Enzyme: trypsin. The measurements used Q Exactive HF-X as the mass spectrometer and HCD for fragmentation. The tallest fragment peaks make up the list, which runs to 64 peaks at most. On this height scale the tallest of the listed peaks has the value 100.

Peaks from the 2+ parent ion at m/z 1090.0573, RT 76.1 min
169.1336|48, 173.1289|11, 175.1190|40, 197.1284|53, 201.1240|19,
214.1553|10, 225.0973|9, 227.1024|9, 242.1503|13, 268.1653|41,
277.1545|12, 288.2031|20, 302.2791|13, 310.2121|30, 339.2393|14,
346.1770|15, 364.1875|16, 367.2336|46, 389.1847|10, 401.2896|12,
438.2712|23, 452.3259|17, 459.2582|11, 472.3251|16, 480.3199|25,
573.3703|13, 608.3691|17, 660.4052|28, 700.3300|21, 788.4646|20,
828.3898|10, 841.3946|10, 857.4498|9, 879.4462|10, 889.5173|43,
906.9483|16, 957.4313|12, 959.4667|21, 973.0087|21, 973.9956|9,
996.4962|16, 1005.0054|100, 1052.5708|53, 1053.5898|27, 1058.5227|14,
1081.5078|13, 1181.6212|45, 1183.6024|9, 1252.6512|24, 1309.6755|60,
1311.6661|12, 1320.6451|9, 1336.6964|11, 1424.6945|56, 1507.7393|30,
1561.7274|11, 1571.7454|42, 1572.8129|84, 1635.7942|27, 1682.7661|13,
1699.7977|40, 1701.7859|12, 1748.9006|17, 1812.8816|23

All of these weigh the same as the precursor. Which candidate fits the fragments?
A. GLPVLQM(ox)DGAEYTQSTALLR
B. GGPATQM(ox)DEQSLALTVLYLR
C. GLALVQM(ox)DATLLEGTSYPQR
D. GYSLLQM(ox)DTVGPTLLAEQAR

Chosen: A (GLPVLQM(ox)DGAEYTQSTALLR). b and y ions that find a matching peak: 22 for A, 2 for B, 3 for C and 1 for D.

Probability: 99%
Ions assigned:
* 1005.0054 = y18^2
* 1309.6755 = y12
* 1424.6945 = y13
* 1052.5708 = y9
* 197.1284 = internal-PV
* 169.1336 = internal-PV-28
* 367.2336 = b4
* 1181.6212 = y10
* 889.5173 = y8
* 1571.7454 = y14
* 268.1653 = b3
* 175.1190 = y1
* 1699.7977 = y15
* 310.2121 = internal-LPV
* 1507.7393 = y14-64
* 660.4052 = y6
* 1635.7942 = y15-64
* 480.3199 = b5
* 1252.6512 = y11
* 438.2712 = internal-PVLQ
* 1812.8816 = y16
* 700.3300 = internal-PVLQM(ox)D
* 973.0087 = y18-64^2
* 788.4646 = y7
* 288.2031 = y2
* 452.3259 = a5
* 608.3691 = b6
* 472.3251 = y4
* 906.9483 = y16^2
* 996.4962 = y18-17^2
* 339.2393 = a4
* 242.1503 = internal-LQ
* 1682.7661 = y15-17
* 573.3703 = y5
* 401.2896 = y3
* 214.1553 = internal-LQ-28
* 389.1847 = internal-LQM(ox)
* 841.3946 = y15-18^2